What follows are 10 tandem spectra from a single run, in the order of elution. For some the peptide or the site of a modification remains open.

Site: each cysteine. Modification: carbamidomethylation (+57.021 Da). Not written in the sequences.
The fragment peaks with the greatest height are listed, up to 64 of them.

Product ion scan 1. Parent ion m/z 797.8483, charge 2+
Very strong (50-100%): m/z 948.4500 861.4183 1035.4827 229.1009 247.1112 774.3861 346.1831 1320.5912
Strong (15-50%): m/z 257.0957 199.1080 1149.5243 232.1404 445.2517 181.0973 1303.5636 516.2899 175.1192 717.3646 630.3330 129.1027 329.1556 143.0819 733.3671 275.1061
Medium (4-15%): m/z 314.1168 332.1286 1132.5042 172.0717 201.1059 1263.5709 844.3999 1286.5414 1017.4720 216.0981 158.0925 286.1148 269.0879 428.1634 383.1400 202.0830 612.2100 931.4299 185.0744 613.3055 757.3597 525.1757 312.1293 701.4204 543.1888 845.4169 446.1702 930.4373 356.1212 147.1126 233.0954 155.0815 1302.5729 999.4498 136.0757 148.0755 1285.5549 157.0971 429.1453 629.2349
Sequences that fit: no confident match

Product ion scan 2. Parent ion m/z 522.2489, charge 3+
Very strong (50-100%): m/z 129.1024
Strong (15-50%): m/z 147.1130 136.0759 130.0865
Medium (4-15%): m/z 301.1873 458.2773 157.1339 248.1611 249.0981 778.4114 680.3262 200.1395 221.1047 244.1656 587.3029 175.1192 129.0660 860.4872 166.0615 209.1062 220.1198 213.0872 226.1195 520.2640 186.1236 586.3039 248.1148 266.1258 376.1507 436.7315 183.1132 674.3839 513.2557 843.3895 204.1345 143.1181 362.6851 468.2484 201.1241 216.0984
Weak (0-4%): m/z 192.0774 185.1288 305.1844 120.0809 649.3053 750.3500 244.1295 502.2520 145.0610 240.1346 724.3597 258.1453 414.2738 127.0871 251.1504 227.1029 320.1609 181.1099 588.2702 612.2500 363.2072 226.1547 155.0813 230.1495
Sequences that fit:
1. AGSDKELNTEEE(me)TK (45%)
2. AGSDKELNTEE(me)ETK (45%)
Same sequence; the site is what is uncertain.
Taxon: Treponema denticola
Annotated peaks under the best match:
* 129.10 = y1-H2O
* 147.11 = y1
* 130.09 = y1-NH3
* 248.16 = y2
* 129.07 = b2
* 520.26 = y4
* 216.10 = b3
* 649.31 = y5
* 750.35 = y6
* 502.25 = y4-H2O
* 230.15 = y2-H2O

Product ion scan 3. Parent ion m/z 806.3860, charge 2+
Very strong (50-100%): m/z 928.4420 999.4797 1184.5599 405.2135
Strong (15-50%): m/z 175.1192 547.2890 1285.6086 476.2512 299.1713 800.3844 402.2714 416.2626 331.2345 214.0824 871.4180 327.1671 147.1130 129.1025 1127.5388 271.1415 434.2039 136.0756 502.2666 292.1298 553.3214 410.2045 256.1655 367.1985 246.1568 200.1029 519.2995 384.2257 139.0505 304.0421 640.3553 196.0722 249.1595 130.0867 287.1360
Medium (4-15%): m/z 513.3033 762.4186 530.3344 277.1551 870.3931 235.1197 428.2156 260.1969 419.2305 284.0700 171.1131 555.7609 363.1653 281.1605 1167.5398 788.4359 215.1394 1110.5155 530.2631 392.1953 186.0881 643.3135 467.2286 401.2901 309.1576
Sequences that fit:
1. (ac)-GGGLTGQAGACSHGIAR (80%)
Annotated peaks:
* 928.44 = y9
* 999.48 = y10
* 1184.56 = y12
* 175.12 = y1
* 1285.61 = y13
* 299.17 = a4
* 800.38 = y7
* 416.26 = y4
* 214.08 = b3
* 871.42 = y8
* 327.17 = b4
* 1127.54 = y11
* 553.32 = y5
* 410.20 = b5-H2O
* 246.16 = y2
* 200.10 = int. QA
* 139.05 = b2-H2O
* 640.36 = y6
* 196.07 = b3-H2O
* 287.14 = int. TGQ
* 428.22 = b5
* 171.11 = int. GL
* 555.76 = y11-NH3²⁺
* 1167.54 = y12-NH3
* 215.14 = int. LT
* 1110.52 = y11-NH3
* 186.09 = a3
* 643.31 = y13²⁺
* 467.23 = b6-H2O
* 309.16 = b4-H2O

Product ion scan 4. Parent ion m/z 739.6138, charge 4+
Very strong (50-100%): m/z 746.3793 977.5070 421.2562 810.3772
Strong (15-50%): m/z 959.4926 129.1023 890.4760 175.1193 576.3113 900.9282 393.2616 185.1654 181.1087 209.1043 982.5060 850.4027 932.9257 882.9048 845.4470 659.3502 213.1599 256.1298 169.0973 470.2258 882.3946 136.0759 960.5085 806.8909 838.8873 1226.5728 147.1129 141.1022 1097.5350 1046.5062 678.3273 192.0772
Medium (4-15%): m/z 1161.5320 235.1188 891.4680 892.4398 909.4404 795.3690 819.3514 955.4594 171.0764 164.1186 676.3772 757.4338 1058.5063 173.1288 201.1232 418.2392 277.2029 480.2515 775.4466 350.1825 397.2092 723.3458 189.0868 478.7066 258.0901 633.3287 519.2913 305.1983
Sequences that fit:
1. VLAHPASVDSITSSGNKEDHVSM(ox)GTTAAR via the M+1 peak (99%)
Elemental formula: C121H200N38O46S; Cleavages seen: 19 of 28; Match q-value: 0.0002; Taxon: Treponema denticola
Annotated peaks:
* 746.38 = y8-CH4SO
* 977.51 = b10
* 421.26 = b4
* 810.38 = y8
* 959.49 = b10-H2O
* 890.48 = b9
* 175.12 = y1
* 576.31 = y6
* 900.93 = y18-CH4SO²⁺
* 393.26 = a4
* 185.17 = a2
* 181.11 = int. AH-CO
* 209.10 = int. AH
* 982.51 = y10-CH4SO
* 850.40 = y17-CH4SO²⁺
* 932.93 = y18²⁺
* 845.45 = y9-CH4SO
* 659.35 = y7-CH4SO
* 213.16 = b2
* 256.13 = int. PAS
* 169.10 = int. PA
* 470.23 = int. PASVD
* 882.39 = y17²⁺
* 806.89 = y16-CH4SO²⁺
* 838.89 = y16²⁺
* 1226.57 = y12-CH4SO
* 141.10 = int. PA-CO
* 1097.54 = y11-CH4SO
* 1046.51 = y10
* 1161.53 = y11
* 235.12 = int. HP
* 909.44 = y9
* 795.37 = y15²⁺
* 171.08 = int. TS-H2O
* 676.38 = b7
* 757.43 = b8-H2O
* 173.13 = int. SI-CO
* 201.12 = int. SI
* 418.24 = y4
* 480.25 = b10-H2O²⁺
* 775.45 = b8
* 723.35 = y7
* 189.09 = int. TS
* 519.29 = y5

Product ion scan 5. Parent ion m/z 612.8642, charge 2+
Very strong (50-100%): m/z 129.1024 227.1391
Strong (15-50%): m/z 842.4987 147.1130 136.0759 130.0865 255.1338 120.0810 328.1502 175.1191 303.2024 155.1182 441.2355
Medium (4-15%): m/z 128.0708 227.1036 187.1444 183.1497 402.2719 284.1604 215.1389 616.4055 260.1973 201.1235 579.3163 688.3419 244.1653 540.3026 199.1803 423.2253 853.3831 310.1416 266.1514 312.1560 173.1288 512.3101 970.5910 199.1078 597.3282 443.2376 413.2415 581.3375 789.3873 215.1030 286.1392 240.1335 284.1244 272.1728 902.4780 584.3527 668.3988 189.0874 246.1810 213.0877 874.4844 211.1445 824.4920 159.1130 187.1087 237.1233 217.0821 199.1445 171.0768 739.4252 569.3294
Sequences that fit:
1. (+26)-VEKPETLVGVK (90%)
Cleavages seen: 7 of 10; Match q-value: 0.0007; Taxon: Treponema denticola
Annotated peaks:
* 129.10 = y1-H2O
* 227.14 = a2
* 842.50 = y8
* 147.11 = y1
* 130.09 = y1-NH3
* 255.13 = b2
* 328.15 = int. PET
* 303.20 = y3
* 441.24 = int. PETL
* 402.27 = y4
* 616.41 = y6
* 540.30 = int. PETLV
* 310.14 = int. PET-H2O
* 970.59 = y9
* 597.33 = int. PETLVG
* 413.24 = y8-NH3²⁺
* 246.18 = y2
* 824.49 = y8-H2O
* 237.12 = b2-H2O

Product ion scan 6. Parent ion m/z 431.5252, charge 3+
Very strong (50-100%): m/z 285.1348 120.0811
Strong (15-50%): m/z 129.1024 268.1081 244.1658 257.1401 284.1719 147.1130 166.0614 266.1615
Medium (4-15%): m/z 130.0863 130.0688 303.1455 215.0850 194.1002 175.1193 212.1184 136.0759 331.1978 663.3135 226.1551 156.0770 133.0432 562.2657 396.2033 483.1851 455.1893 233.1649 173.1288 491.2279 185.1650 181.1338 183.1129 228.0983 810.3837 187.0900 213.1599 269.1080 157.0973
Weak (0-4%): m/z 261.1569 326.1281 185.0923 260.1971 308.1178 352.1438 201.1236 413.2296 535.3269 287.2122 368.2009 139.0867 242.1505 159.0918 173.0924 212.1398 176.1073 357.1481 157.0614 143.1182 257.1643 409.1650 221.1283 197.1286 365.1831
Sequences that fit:
1. (+26)-MGMHFTACSPK (90%)
Cleavages seen: 8 of 10; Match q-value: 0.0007; Taxon: Treponema denticola
Annotated peaks:
* 120.08 = immonium F
* 129.10 = y1-H2O
* 244.17 = y2
* 147.11 = y1
* 130.09 = y1-NH3
* 130.07 = a1
* 215.09 = b2
* 331.20 = y3
* 663.31 = y6
* 226.16 = y2-H2O
* 133.04 = immonium C(cam)
* 562.27 = y5
* 483.19 = b4
* 455.19 = a4
* 491.23 = y4
* 810.38 = y7
* 187.09 = a2
* 157.10 = y3-H2O²⁺
* 326.13 = int. GMH
* 357.15 = b6-H2O²⁺

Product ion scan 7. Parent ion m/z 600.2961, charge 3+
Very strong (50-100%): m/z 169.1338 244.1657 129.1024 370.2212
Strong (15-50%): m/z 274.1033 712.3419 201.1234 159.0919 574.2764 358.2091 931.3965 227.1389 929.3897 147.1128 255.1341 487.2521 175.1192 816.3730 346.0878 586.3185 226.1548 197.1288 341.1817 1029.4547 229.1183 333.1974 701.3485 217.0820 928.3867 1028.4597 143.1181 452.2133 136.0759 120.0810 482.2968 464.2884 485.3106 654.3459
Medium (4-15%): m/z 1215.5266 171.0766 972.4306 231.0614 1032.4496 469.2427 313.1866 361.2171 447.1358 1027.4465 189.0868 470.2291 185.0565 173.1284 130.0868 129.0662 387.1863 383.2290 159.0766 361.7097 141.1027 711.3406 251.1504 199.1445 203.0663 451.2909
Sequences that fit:
1. (+26)-IDKVDGITDDDVENPK (85%)
Cleavages seen: 13 of 15; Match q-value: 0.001; Taxon: Treponema denticola
Annotated peaks:
* 244.17 = y2
* 129.10 = y1-H2O
* 358.21 = y3
* 931.40 = y8
* 227.14 = a2
* 147.11 = y1
* 255.13 = b2
* 487.25 = y4
* 816.37 = y7
* 346.09 = int. DDD
* 586.32 = y5
* 226.15 = y2-H2O
* 341.18 = y3-NH3
* 701.35 = y6
* 482.30 = b4
* 464.29 = b4-H2O
* 654.35 = b6
* 1032.45 = y9
* 469.24 = y4-H2O
* 447.14 = int. TDDD
* 470.23 = y4-NH3
* 130.09 = y1-NH3
* 387.19 = int. DGIT
* 383.23 = b3

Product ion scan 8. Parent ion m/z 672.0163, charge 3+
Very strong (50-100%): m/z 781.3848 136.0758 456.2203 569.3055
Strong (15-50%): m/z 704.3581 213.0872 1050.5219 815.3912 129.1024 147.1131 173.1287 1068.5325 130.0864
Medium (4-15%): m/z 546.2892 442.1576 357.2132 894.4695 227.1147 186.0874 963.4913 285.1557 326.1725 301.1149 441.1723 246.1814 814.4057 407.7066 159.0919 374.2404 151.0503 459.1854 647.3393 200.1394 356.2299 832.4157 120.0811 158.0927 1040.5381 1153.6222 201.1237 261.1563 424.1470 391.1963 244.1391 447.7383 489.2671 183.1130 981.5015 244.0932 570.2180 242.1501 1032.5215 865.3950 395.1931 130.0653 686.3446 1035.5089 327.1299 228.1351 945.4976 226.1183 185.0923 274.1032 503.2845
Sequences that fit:
1. SRPDLPDLSSIQGTGDQVK via the M+1 peak (99%)
Elemental formula: C84H141N25O32; Cleavages seen: 15 of 18; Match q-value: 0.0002; Taxon: Treponema denticola
Annotated peaks:
* 781.38 = b7
* 456.22 = b4
* 569.31 = b5
* 704.36 = y7
* 213.09 = int. PD
* 1050.52 = b10-H2O
* 815.39 = y8-NH3
* 129.10 = y1-H2O
* 147.11 = y1
* 173.13 = int. LS-CO
* 1068.53 = b10
* 130.09 = y1-NH3
* 546.29 = y5
* 357.21 = y3-NH3
* 894.47 = b8
* 227.11 = b2-NH3
* 186.09 = int. QG
* 285.16 = b5²⁺
* 326.17 = int. PDL
* 301.11 = int. GDQ
* 246.18 = y2
* 814.41 = y8-H2O
* 407.71 = y8-H2O²⁺
* 374.24 = y3
* 647.34 = y6
* 200.14 = int. QV-CO
* 356.23 = y3-H2O
* 832.42 = y8
* 158.09 = int. QG-CO
* 1040.54 = a10
* 201.12 = int. LS
* 391.20 = b7²⁺
* 244.14 = b2
* 447.74 = b8²⁺
* 489.27 = y4
* 183.11 = int. LS-H2O
* 981.50 = b9
* 244.09 = int. DQ
* 242.15 = int. IQ
* 686.34 = y7-H2O
* 228.14 = int. QV
* 945.50 = y9
* 185.09 = int. PD-CO
* 274.10 = int. TGD

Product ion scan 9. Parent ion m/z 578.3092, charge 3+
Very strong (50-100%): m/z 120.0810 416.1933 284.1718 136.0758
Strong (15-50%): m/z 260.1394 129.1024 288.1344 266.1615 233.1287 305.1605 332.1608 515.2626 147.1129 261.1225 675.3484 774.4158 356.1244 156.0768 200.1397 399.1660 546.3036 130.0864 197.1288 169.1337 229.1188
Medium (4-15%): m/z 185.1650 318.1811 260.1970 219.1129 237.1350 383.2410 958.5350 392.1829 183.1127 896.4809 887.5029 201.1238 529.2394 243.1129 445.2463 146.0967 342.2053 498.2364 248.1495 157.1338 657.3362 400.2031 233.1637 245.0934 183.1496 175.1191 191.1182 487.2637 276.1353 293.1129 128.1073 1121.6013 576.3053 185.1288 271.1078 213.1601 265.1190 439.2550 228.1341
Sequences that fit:
1. (+26)-NFQVPYALVEYVHK (65%)
Annotated peaks:
* 120.08 = immonium F
* 416.19 = b3
* 284.17 = y2
* 136.08 = immonium Y
* 260.14 = a2
* 129.10 = y1-H2O
* 288.13 = b2
* 266.16 = y2-H2O
* 233.13 = int. PY-CO
* 332.16 = int. PYA
* 515.26 = b4
* 147.11 = y1
* 261.12 = int. PY
* 675.35 = y5
* 774.42 = y6
* 200.14 = int. QV-CO
* 399.17 = b3-NH3
* 546.30 = y4
* 130.09 = y1-NH3
* 197.13 = int. VP
* 169.13 = int. VP-CO
* 229.12 = int. VE
* 185.17 = int. LV-CO
* 237.14 = int. VH
* 383.24 = y3
* 958.54 = y8
* 392.18 = int. VEY
* 887.50 = y7
* 201.12 = int. VE-CO
* 529.24 = int. EYVH
* 445.25 = int. PYAL
* 342.21 = int. LVE
* 498.24 = b4-NH3
* 157.13 = int. AL-CO
* 657.34 = y5-H2O
* 487.26 = a4
* 276.14 = int. FQ
* 293.11 = int. EY
* 1121.60 = y9
* 185.13 = int. AL
* 271.11 = b2-NH3
* 213.16 = int. LV
* 265.12 = int. EY-CO
* 228.13 = int. QV

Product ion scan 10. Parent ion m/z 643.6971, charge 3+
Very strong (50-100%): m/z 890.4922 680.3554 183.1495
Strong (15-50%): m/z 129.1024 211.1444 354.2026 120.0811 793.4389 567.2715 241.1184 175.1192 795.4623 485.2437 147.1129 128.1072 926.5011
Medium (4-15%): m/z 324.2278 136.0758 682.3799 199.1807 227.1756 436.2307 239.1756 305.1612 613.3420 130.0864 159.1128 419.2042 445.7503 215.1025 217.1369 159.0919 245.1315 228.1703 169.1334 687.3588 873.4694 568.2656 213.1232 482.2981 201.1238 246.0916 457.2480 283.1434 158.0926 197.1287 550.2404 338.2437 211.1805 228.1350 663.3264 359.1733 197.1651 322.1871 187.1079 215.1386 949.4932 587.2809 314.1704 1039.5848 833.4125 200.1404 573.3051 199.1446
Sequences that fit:
1. VDVKPE(me)IMIPLIMNFR (85%)
Elemental formula: C89H149N21O22S2; Cleavages seen: 12 of 15; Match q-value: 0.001; Taxon: Treponema denticola
Annotated peaks:
* 890.49 = y7
* 680.36 = y5
* 183.15 = int. IP-CO
* 211.14 = int. IP
* 354.20 = int. PE(me)I
* 120.08 = immonium F
* 793.44 = y6
* 567.27 = y4
* 241.12 = int. PE(me)
* 175.12 = y1
* 795.46 = b7
* 485.24 = int. PE(me)IM
* 926.50 = b8
* 324.23 = int. IPL
* 682.38 = b6
* 199.18 = int. LI-CO
* 227.18 = int. LI
* 436.23 = y3
* 305.16 = y2-NH3
* 419.20 = y3-NH3
* 445.75 = y7²⁺
* 215.10 = b2
* 217.14 = int. IM-CO
* 245.13 = int. IM
* 228.17 = int. VK
* 873.47 = y7-NH3
* 213.12 = b4-NH3²⁺
* 482.30 = int. KPE(me)I
* 246.09 = int. MN
* 158.09 = y1-NH3
* 550.24 = y4-NH3
* 663.33 = y5-NH3
* 359.17 = int. IMN
* 322.19 = y2
* 187.11 = a2
* 314.17 = b3
* 1039.58 = b9

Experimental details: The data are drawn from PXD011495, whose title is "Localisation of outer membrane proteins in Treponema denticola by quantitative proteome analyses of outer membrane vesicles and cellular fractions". The sample was taken from Treponema denticola ATCC 35405. Recorded for this sample: strain: ATCC 35405. Cleaved with trypsin. Spectra were recorded on Q Exactive using HCD fragmentation.